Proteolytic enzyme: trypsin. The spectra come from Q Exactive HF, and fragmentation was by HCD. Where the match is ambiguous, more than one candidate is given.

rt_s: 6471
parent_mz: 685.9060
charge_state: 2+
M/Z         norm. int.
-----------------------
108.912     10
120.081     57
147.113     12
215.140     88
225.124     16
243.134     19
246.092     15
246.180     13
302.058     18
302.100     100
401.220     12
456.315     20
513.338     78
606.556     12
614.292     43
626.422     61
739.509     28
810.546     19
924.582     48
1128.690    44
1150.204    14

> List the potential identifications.
ELGFNALIGPIVK, probability 99%

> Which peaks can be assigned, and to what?
147.113: y1, 246.180: y2, 456.315: y4, 513.338: y5, 626.422: y6, 739.509: y7, 810.546: y8, 924.582: y9, 1128.690: y11, 243.134: b2, 225.124: b2-18, 614.292: b6-18, 215.140: a2, 120.081: immonium F

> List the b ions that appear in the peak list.
b2.

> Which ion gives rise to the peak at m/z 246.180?
The peak at m/z 246.180 comes from y2, that is, the last 2 residues (VK), charge 1+.